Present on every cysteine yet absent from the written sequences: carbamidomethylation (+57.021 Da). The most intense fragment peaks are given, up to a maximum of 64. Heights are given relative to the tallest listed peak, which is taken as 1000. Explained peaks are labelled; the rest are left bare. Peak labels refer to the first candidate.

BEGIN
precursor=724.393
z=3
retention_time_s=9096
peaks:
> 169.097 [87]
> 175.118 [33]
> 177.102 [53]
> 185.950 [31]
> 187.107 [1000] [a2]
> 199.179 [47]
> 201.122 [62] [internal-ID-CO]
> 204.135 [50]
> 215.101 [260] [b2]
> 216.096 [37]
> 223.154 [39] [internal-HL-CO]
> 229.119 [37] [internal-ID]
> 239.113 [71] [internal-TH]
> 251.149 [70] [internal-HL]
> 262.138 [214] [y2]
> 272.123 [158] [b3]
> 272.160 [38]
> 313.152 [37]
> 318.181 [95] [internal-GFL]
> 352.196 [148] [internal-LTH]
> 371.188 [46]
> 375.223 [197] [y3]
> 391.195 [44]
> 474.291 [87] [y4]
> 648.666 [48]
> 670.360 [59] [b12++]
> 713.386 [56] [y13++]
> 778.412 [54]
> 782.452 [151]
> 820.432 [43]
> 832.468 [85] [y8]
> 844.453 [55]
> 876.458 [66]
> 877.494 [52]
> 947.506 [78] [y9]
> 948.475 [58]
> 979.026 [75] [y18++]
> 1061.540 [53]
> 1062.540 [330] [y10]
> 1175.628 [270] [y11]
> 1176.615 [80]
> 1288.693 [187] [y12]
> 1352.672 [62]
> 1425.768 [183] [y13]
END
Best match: DVGFLLTHLIDDGSTLVLDK (prob. 0.99)
PTMs: none | Calculated mass: 2170.1522 Da | Intensity explained: 75% | Cleavages seen: 11 of 19 | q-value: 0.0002 | Precursor neutral mass: 2170.157 Da | Order taken from the database: D1-V2, F4-T7, G13-L16, D19-K20

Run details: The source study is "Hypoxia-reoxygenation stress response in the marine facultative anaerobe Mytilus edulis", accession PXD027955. This one is from Mytilus edulis. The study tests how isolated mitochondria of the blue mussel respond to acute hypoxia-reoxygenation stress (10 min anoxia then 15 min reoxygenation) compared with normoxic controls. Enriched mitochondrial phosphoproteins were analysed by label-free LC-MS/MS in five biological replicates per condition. Sample conditions: material: digestive gland mitochondria; extract: phosphoprotein enrichment; treatment: normoxic control. Digested with trypsin. The measurements were made on Q Exactive.